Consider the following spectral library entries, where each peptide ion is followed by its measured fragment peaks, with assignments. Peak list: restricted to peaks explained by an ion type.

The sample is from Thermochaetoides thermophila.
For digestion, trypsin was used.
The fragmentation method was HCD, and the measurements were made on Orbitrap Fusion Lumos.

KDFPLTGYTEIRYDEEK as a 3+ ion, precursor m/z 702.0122
183.1491/27 PL-28 internal|211.1440/16 PL internal|217.1335/6 FP-28 internal|226.1186/22 b2-18|227.1026/16 b2-17|235.1076/9 DF-28 internal|244.1291/24 b2|245.1289/7 FP internal|
258.1448/21 y2-18|263.1026/5 DF internal|276.1554/20 y2|312.1918/12 PLT internal|360.1558/6 DFP internal|363.2030/4 a3|373.1872/16 b3-18|374.1712/6 b3-17|
387.1878/12 y3-18|391.1979/37 b3|405.1984/9 y3|476.7404/12 y7^2|571.9490/6 y14^3|683.2880/5 y5|696.0091/4 parent-18^3|696.3401/14 parent-17^3|
752.3514/35 y12^2|759.4036/5 b7|808.8937/19 y13^2|839.3923/9 y6|848.4149/14 y14-18^2|850.4200/9 b14^2|857.4199/100 y14^2|914.9410/13 b15^2|
930.9541/32 y15^2|952.4730/13 y7|979.4626/11 b16^2|988.4678/21 y16^2|1081.5149/12 y8|1152.5569/4 b10|1182.5631/26 y9|1345.6261/11 y10|
1402.6473/33 y11|1485.6842/4 y12-18|1486.6819/5 y12-17|1503.6940/40 y12|1616.7788/10 y13
Match confidence: very strong